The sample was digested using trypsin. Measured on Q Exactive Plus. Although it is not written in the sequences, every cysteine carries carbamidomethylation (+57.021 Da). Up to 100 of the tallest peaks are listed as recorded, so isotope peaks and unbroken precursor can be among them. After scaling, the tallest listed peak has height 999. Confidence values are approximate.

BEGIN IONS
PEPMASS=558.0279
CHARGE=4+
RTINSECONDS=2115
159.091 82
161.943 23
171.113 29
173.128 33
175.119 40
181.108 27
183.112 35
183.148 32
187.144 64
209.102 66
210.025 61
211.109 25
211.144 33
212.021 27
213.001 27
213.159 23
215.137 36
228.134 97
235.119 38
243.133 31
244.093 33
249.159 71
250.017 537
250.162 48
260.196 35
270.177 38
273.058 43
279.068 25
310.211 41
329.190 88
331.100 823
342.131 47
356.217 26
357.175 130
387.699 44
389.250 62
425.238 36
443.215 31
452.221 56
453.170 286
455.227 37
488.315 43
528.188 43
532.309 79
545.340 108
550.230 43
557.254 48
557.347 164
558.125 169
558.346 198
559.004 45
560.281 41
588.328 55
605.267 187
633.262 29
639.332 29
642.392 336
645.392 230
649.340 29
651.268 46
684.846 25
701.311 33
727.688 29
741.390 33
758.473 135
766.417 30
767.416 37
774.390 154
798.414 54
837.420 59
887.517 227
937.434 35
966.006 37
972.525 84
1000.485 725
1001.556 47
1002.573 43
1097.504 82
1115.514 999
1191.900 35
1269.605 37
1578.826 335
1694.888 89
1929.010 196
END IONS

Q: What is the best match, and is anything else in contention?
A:
1) HAEDPTPLVCHGSWPGVITR [secure, 99%]

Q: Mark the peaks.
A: immonium W 159.091 | y1 175.119 | a2 181.108 | b2 209.102 | internal PLV 310.211 | internal EDP 342.131 | y3 389.250 | b4 453.170 | y4 488.315 | y5 545.340 | b5 550.230 | b6-H2O 633.262 | y6 642.392 | b6 651.268 | y12^2 684.846 | b13^2 701.311 | y13^2 741.390 | y9 972.525 | y11 1269.605 | y14 1578.826